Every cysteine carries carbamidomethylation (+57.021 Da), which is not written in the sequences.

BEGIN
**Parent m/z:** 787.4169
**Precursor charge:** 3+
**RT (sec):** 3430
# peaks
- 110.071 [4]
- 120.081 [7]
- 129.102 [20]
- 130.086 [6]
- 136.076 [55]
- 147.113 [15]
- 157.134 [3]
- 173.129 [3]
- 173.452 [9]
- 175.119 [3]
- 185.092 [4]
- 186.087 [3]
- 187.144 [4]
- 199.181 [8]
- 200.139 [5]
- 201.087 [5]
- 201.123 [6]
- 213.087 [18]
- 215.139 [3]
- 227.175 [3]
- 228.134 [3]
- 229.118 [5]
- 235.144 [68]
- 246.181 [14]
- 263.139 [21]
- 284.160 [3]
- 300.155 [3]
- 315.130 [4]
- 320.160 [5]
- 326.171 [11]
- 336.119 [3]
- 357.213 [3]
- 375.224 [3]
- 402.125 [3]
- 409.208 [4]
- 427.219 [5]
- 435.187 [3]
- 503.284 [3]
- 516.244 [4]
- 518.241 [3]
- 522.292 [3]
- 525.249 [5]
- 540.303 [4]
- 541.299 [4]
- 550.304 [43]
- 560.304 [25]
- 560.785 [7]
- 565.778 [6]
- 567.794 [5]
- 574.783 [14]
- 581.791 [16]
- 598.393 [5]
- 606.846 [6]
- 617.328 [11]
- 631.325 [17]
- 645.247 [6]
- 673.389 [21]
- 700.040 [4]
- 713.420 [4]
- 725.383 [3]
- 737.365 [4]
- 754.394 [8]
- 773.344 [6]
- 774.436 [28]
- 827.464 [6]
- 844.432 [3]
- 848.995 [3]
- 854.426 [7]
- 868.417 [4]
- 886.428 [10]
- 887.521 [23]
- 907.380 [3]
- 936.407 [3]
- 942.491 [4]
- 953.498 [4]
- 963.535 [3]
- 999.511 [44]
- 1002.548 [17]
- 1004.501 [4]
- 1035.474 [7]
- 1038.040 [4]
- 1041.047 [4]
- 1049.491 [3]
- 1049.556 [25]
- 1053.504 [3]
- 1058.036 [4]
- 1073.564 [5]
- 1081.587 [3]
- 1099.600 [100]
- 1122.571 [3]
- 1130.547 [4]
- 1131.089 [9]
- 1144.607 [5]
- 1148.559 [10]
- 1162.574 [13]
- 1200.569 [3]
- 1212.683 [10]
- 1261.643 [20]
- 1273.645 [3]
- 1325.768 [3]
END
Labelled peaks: 147.113 -> y1 +K, 246.181 -> y2 +V, 375.224 -> y3 +E, 503.284 -> y4 +Q, 560.304 -> y5 +G, 673.389 -> y6 +L, 774.436 -> y7 +T, 887.521 -> y8 +L, 1002.548 -> y9 +D, 1099.600 -> y10 +P, 550.304 -> y10++, 1212.683 -> y11 +L, 606.846 -> y11++, 1325.768 -> y12 +L, 848.995 -> y15++ +KDK, 963.535 -> y17++ +ND, 1049.556 -> y19++ +GD, 700.040 -> y19+++, 1131.089 -> y20++ +Y, 754.394 -> y20+++, 263.139 -> b2 +VY, 320.160 -> b3 +G, 435.187 -> b4 +D, 907.380 -> b8, 1035.474 -> b9 +K, 518.241 -> b9++, 1148.559 -> b10 +L, 574.783 -> b10++, 1261.643 -> b11 +L, 631.325 -> b11++, 737.365 -> b13++ +PD, 844.432 -> b15++ +LT, 1058.036 -> b19++, 129.102 -> y1-H2O, 130.086 -> y1-NH3, 357.213 -> y3-H2O, 1081.587 -> y10-H2O, 541.299 -> y10-H2O++, 1041.047 -> y19-NH3++, 1122.571 -> y20-NH3++, 1130.547 -> b10-H2O, 565.778 -> b10-H2O++, 235.144 -> a2, 185.092 -> int(PD-CO), 186.087 -> int(GQ), 187.144 -> int(LT-CO), 199.181 -> int(LL-CO), 201.123 -> int(DL-CO), 213.087 -> int(PD), 215.139 -> int(LT), 227.175 -> int(LL), 229.118 -> int(DL), 315.130 -> int(GQE), 326.171 -> int(LPD), 336.119 -> int(YGD), 402.125 -> int(GDND), 427.219 -> int(PDLT), 540.303 -> int(PDLTL), 136.076 -> imm(Y)
ID: VYGDNDKDKLLPDLTLGQEVK
Certainty: confident
Chemical formula: C104H170N26O36; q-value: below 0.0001; Source protein: DNA topoisomerase 1 (top1, A0AA86AP95); Protein positions: 417-437; Organism: Sulfurospirillum multivorans; Precursor neutral mass: 2359.229 Da

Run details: The study covers Sulfurospirillum multivorans and Sulfurospirillum cavolei NBRC 109482. Experimental condition: material: cells; extract: crude extract, short SDS gel cleanup. The peptides come from proteins digested with trypsin. Acquisition details: instrument Orbitrap Fusion, fragmentation HCD.